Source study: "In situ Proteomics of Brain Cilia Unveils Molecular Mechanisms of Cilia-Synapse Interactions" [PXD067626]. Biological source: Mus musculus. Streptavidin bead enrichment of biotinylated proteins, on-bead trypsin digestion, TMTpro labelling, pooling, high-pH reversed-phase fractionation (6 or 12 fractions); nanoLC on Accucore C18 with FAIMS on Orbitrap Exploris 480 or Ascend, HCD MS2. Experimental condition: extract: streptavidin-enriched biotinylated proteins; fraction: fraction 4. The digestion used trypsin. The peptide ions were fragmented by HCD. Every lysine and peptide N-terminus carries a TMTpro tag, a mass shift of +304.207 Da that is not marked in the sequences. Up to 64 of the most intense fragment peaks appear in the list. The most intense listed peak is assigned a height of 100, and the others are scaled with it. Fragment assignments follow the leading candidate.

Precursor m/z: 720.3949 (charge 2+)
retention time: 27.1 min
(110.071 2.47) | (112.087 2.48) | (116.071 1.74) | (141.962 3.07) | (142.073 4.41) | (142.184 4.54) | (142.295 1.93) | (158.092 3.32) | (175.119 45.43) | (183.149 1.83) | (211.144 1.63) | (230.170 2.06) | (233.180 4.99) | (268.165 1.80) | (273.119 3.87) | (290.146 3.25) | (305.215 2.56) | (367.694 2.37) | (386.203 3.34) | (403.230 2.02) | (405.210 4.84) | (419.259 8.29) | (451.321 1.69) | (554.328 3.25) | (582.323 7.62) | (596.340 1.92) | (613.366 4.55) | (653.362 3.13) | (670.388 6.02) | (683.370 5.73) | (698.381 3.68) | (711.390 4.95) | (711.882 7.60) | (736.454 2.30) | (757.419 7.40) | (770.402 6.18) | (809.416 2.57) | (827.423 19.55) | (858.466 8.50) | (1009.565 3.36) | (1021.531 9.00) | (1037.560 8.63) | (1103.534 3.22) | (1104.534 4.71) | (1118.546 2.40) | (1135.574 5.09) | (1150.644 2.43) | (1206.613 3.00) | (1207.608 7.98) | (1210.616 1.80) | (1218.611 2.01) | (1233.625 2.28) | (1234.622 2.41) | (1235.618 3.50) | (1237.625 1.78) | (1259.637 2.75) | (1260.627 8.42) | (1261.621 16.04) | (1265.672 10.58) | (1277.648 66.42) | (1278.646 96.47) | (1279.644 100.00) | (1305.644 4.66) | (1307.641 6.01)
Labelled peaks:
y1 +R: 175.119
y2 +D: 290.146
y3 +L: 403.230
y5 +PL: 613.366
y6 +G: 670.388
y7 +S: 757.419
y8 +T: 858.466
y9 +Y: 1021.531
b1 +N: 419.259
b2 +Y: 582.323
b3 +T: 683.370
b4 +S: 770.402
b5 +G: 827.423
b7 +PL: 1037.560
b8 +L: 1150.644
b9 +D: 1265.672
y1-NH3: 158.092
y2-NH3: 273.119
y3-NH3: 386.203
y5-NH3: 596.340
y6-NH3: 653.362
b5-H2O: 809.416
a2: 554.328
a7: 1009.565
precursor-H2O 2+: 711.390
precursor-NH3 2+: 711.882
internal GPL: 268.165
imm R-NH3: 112.087
whole tag: 305.215
Rank 1: NYTSGPLLDR (confidence 99%)
Formula: C57[13C]7H103N15[15N]2O20
Calculated mass: 1438.7741 Da
Mass error: +0.8 ppm
Explained intensity: 34%
Bond coverage: 8 of 9
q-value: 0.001
Organism: Mus musculus
Observed mass: 1438.775 Da
Order taken from the database: P6-L7